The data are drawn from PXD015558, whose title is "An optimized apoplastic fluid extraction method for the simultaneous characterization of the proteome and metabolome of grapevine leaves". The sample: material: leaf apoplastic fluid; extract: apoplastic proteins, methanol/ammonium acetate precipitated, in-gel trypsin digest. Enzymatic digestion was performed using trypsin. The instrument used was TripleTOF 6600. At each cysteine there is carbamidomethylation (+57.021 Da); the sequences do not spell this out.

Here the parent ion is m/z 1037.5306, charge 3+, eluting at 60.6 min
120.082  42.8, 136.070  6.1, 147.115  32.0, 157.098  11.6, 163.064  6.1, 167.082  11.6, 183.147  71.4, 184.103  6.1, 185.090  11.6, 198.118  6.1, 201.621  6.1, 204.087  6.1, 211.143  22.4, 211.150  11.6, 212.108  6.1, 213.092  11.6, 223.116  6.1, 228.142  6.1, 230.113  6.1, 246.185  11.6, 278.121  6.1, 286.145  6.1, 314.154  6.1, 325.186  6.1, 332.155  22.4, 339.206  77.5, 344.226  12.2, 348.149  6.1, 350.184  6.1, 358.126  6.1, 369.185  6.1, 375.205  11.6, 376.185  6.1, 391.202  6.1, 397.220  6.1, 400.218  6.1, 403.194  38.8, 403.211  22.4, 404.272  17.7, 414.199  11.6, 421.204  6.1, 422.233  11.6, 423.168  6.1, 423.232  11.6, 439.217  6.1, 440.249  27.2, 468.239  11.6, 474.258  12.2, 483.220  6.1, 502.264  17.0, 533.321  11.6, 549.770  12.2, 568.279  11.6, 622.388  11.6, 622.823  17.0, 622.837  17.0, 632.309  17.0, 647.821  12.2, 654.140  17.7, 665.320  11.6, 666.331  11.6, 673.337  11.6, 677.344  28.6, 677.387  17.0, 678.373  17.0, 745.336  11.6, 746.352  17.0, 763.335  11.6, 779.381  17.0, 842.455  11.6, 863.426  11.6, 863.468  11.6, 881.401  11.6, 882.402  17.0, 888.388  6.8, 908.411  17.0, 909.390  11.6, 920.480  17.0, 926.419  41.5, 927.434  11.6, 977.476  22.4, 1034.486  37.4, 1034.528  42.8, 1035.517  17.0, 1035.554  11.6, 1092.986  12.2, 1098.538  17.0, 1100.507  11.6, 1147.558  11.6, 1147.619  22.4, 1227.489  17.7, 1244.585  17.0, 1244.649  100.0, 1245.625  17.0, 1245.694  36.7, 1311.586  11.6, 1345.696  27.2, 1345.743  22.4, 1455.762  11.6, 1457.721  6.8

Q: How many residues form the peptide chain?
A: Residue count: 31.

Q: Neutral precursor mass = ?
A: From (m/z − 1.00728) × 3 we get 3109.570 Da.

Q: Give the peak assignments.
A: 120.082 Imm-F; 147.115 y1; 157.098 internal PS-CO; 167.082 internal PS-H2O; 183.147 internal PL-CO; 185.090 internal PS; 211.143 internal PL; 223.116 a2; 230.113 internal QT; 246.185 y2; 286.145 internal VAD; 325.186 internal PLGG; 332.155 b3-H2O; 339.206 y7++; 350.184 b3; 391.202 internal LNY; 403.194 b4-H2O; 414.199 internal ADLN; 421.204 b4; 423.232 y9-H2O++; 440.249 internal PLQT; 502.264 internal PSFAV; 533.321 y5; 622.823 y14++; 673.337 y15++; 677.387 y7; 745.336 b7-H2O; 746.352 b7-NH3; 763.335 b7; 842.455 y18++; 863.426 y9; 908.411 b8-H2O; 909.390 b8-NH3; 920.480 y10; 926.419 b8; 927.434 b8 M+1; 977.476 y11; 1034.528 y12; 1035.517 y12 M+1; 1035.554 y22-H2O++; 1147.619 y13; 1244.649 y14; 1311.586 b12-NH3; 1345.696 y15; 1455.762 y16-H2O

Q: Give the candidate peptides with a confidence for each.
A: YSVADLNYPSFAVPLQTPLGGGGEGSSTVVK
Est. probability: 99%
Other candidates: none